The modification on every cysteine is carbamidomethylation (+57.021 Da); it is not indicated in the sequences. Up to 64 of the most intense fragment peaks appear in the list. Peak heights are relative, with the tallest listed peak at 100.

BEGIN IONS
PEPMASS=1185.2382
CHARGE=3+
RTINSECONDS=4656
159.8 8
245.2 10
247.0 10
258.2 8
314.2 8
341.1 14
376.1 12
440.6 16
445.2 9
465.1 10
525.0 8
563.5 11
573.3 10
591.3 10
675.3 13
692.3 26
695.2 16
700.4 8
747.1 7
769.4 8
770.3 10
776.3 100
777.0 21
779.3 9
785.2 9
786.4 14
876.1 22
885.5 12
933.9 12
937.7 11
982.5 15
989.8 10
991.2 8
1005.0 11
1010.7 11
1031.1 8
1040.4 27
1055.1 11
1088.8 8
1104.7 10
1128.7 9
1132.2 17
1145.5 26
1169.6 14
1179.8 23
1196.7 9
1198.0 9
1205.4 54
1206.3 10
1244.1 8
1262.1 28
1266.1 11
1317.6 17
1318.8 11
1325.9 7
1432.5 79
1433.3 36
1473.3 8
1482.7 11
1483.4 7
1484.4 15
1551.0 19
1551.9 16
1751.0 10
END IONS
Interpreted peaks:
y(8)	786.4
y(9)	885.5
y(16)^2	776.3
y(20)^2	989.8
y(21)^2	1040.4
y(24)^2	1205.4
y(25)^2	1262.1
y(26)^2	1325.9
y(29)^2	1482.7
b(2)	247.0
b(3)	376.1
b(5)	591.3
b(6)	692.3
b(10)	1145.5
b(29)^2	1484.4
y(8)-NH3	769.4
y(29)-H2O^2	1473.3
b(4)-H2O	445.2
b(6)-NH3	675.3
b(10)^2 or b(5)-H2O	573.3
y(10)-H2O or y(29)-H2O^3	982.5
Candidates, best first:
  MDESQTPDQISDQTLDAKPPVGEADVAAGLAEVR - high, 90%
Modified residues: none
Molecular formula: C148H241N41O58S
Error: +1.1 ppm
Share of listed intensity explained: 42%
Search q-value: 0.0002
Species: Methylorubrum extorquens
Stretches of unproven order: M1-D2, S4-Q5, P7-D8, S11-Q13, L15-K18, P19-D25, A27-G29, L30-R34

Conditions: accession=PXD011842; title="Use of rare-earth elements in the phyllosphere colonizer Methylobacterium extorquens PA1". The sample was prepared from Methylorubrum extorquens PA1. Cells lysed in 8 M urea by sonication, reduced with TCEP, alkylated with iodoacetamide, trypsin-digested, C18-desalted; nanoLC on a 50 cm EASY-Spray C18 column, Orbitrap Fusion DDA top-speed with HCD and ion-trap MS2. Sample details: strain: PA1; material: bacterial cells. For digestion, trypsin was used. Instrument: Orbitrap Fusion (fragmentation by HCD). Fragments were measured at unit resolution, so match them within 0.5 m/z.